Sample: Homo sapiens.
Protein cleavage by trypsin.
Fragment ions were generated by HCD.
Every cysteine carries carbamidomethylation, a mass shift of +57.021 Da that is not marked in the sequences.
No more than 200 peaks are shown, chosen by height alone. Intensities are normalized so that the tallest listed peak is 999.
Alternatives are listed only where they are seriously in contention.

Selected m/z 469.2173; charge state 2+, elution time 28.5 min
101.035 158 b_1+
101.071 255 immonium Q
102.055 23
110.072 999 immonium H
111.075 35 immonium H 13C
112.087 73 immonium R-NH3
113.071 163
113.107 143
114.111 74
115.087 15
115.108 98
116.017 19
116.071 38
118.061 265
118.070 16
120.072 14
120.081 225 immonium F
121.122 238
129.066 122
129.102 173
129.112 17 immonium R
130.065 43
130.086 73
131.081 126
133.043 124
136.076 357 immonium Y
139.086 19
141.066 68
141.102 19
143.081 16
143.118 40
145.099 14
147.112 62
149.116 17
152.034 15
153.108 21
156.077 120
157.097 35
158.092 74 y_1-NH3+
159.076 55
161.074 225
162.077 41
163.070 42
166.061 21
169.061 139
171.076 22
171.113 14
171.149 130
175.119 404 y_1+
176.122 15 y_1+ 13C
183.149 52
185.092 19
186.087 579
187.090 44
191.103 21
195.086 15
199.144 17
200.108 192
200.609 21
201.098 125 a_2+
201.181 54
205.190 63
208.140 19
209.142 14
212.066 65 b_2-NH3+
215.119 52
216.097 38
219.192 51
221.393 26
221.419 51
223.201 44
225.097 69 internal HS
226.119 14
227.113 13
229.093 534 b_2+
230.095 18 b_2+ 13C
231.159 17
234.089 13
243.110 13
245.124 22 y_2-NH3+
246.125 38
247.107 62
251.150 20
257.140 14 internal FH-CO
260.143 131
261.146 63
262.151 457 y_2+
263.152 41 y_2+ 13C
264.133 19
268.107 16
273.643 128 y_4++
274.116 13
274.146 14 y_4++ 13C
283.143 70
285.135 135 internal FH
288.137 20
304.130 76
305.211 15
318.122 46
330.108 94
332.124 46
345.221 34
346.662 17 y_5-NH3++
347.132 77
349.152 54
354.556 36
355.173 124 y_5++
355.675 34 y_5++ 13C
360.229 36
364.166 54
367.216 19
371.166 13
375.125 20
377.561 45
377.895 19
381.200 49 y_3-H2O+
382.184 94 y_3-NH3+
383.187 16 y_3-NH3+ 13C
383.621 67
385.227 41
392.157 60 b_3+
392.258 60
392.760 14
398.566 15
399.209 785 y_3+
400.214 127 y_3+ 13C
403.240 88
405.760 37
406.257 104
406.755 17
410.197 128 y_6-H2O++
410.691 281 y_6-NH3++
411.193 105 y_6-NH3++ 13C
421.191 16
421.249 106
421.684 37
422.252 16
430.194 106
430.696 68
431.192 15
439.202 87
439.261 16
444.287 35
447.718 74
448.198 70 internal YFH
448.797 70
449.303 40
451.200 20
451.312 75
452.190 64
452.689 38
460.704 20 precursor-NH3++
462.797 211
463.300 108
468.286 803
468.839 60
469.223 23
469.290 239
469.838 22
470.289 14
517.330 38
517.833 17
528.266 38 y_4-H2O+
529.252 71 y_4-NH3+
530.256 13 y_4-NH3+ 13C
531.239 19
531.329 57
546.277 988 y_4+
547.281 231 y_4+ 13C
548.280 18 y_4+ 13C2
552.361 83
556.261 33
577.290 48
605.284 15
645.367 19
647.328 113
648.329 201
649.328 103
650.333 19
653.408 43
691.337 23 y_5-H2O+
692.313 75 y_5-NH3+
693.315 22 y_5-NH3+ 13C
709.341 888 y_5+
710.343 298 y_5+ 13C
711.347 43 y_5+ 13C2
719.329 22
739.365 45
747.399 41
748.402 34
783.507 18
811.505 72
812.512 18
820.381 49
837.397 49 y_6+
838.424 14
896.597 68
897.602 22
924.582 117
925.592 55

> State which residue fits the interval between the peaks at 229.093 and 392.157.
The gap amounts to 163.064; the matching residue is tyrosine (Y) at residue mass 163.063.

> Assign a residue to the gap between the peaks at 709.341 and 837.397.
Observed 128.056, residue mass 128.059, matched to glutamine (Q).

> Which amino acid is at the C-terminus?
R, that is, arginine.

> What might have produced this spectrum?
- [Carbamyl]-GQYFHSR | 99%

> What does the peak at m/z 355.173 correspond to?
Peak m/z 355.173 -> y_5++: the last 5 residues (YFHSR), charge 2+.